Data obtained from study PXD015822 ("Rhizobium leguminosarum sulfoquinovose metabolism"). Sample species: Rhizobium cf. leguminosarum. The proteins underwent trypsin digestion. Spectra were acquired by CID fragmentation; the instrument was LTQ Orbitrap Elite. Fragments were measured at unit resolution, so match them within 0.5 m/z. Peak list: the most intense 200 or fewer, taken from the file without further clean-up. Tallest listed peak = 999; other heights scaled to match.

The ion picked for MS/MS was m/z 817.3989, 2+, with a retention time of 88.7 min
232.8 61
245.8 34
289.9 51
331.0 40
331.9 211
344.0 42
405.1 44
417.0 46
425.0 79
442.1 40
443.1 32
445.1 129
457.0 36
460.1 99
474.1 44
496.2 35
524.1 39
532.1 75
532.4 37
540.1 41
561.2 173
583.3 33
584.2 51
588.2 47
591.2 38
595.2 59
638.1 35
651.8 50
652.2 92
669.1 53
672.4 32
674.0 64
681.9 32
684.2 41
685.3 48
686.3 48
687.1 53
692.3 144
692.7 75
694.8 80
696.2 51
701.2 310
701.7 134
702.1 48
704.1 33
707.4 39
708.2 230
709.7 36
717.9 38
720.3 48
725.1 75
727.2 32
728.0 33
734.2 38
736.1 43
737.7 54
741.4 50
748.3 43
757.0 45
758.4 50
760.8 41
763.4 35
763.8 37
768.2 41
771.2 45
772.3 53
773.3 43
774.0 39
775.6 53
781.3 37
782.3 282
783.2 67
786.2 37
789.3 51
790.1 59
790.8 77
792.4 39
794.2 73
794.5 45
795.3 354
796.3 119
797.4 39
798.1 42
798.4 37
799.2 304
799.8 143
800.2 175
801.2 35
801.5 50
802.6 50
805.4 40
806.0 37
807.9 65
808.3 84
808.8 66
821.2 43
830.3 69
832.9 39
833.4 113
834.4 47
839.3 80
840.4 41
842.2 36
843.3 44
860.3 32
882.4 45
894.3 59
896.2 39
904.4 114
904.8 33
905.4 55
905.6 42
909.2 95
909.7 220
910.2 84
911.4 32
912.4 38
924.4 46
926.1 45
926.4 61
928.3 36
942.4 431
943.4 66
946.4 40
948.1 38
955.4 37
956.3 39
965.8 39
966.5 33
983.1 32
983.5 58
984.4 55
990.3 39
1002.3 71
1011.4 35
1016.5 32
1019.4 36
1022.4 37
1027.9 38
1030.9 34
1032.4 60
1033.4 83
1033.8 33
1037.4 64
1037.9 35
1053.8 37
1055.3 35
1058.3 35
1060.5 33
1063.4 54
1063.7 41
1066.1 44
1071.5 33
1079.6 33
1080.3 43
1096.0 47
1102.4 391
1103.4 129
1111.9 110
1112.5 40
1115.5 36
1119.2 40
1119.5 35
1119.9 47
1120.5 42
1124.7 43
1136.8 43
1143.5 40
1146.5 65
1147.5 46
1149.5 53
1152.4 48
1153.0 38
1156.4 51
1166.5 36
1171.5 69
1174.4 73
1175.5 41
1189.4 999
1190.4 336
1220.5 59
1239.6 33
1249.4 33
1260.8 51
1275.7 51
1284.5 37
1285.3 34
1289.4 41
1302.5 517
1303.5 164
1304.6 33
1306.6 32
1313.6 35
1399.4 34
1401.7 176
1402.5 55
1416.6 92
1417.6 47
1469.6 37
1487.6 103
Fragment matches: 460.1 y4+, 561.2 y5+ +T, 708.2 y6+ +F, 795.3 y7+ +S, 942.4 y8+ +F, 1102.4 y9+ +C[+57.0215], 1189.4 y10+ +S, 1302.5 y11+ +I, 652.2 y11++, 1401.7 y12+ +V, 701.2 y12++, 331.9 b3+ +TMV, 445.1 b4+ +I, 532.1 b5+ +S, 692.3 b6+ +C[+57.0215], 839.3 b7+ +F, 926.4 b8+ +S, 1174.4 b10+ +FT, 1416.6 b12+ +EI, 1487.6 b13+ +A, 924.4 y8-H2O+, 1171.5 y10-H2O+, 1284.5 y11-H2O+, 821.2 b7-H2O+, 1055.3 b9-H2O+, 1156.4 b10-H2O+, 1469.6 b13-H2O+, 808.3 prec-H2O++, 796.3 y7+ isotope, 840.4 b7+ isotope, 943.4 y8+ isotope, 1103.4 y9+ isotope, 1175.5 b10+ isotope, 1190.4 y10+ isotope, 1285.3 y11-H2O+ isotope, 1417.6 b12+ isotope
Best match: TMVISC[+57.0215]FSFTEIAK
Assignment confidence: very high
Chemical formula: C73H116N16O22S2
Calculated monoisotopic mass: 1632.7892 Da
Explained intensity: 41%
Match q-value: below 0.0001
Residues the ladder does not order: T1-M2, E11-I12